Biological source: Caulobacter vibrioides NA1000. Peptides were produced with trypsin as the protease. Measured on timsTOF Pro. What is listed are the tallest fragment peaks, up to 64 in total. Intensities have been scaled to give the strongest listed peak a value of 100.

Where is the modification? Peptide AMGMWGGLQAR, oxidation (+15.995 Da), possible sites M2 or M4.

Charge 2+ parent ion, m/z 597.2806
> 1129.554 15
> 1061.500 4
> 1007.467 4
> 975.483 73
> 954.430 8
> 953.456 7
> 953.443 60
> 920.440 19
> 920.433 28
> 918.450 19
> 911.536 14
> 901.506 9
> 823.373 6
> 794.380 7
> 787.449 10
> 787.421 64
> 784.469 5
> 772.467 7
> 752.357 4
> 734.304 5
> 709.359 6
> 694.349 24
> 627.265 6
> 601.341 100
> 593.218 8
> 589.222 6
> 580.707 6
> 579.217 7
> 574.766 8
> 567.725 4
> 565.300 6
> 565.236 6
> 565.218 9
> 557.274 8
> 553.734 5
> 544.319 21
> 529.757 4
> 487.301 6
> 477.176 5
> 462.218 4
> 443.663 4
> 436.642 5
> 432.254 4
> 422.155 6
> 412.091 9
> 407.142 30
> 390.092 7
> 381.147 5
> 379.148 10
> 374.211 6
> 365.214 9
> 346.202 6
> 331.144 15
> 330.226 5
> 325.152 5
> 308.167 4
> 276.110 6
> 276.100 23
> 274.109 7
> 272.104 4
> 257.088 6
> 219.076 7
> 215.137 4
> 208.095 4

Ion evidence (b3 at 276.100, y8 at 918.450 and y9 at 975.483) fits M2, not M4. The answer is M2, corresponding to AM(ox)GMWGGLQAR.

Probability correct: 0.99
What each peak is: 219.076: b2, 276.100: b3, 374.211: y3, 379.148: a4, 407.142: b4, 487.301: y4, 544.319: y5, 593.218: b5, 601.341: y6, 787.421: y7, 918.450: y8, 975.483: y9